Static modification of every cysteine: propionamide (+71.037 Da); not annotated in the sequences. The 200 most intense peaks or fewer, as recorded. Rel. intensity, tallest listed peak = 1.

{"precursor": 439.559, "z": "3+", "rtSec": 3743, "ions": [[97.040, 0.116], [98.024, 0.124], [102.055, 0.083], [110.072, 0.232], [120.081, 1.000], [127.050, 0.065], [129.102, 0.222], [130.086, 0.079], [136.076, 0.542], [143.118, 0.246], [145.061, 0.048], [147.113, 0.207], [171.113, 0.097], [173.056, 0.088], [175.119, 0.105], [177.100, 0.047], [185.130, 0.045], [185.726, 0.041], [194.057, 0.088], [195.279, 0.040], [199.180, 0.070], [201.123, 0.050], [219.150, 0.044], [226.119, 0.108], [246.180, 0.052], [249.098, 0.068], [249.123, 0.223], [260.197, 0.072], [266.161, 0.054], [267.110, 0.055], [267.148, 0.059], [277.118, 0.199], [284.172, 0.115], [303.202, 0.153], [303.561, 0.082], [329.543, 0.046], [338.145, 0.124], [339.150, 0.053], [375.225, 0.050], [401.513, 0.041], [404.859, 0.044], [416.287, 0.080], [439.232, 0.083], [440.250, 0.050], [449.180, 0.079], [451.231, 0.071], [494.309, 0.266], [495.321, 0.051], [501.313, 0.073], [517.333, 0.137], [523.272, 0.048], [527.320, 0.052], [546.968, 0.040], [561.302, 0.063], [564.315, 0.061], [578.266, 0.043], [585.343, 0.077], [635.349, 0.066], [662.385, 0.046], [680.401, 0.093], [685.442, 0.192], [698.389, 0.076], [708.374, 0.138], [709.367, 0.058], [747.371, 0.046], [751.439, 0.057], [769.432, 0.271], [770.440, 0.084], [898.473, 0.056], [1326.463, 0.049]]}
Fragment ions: y_1 +K = 147.11, y_2 +H = 284.17, y_4 +PL = 494.31, y_6 +GF = 698.39, y_7 +A = 769.43, y_8 +E = 898.47, y_9^2 +F = 523.27, b_2 +DG = 173.06, y_1-H2O = 129.10, y_1-NH3 = 130.09, y_2-H2O = 266.16, y_2-NH3 = 267.15, a_2 = 145.06, imm E = 102.06, imm H = 110.07, imm F = 120.08, y_7 iso1 = 770.44
Peptide call: DGVFEAGFPLHK (99%)
Modifications: none; Formula: C62H89N15O17; Calculated monoisotopic mass: 1315.6561 Da; Backbone bonds with an ion: 8 of 11; Organism: Bos taurus
Probably mixed in: EHALLAYTLGVK (3+, m/z 438.92): y_2 = 246.18, b_2 = 267.11, y_3 = 303.20, b_3 = 338.15, y_4 = 416.29, b_4 = 451.23, y_5 = 517.33, b_5 = 564.32, b_6 = 635.35

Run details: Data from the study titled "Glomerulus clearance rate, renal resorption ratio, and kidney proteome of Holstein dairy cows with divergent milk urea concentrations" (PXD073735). Sample origin: Bos taurus. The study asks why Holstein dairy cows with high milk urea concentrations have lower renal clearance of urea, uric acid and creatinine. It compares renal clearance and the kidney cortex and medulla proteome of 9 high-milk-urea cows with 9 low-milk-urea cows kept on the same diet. Recorded for this sample: strain: German Holstein; material: kidney cortex and medulla; medium: total mixed ration, 15% crude protein. Peptides were generated by digestion with trypsin. The experiment used Q Exactive HF as its mass spectrometer.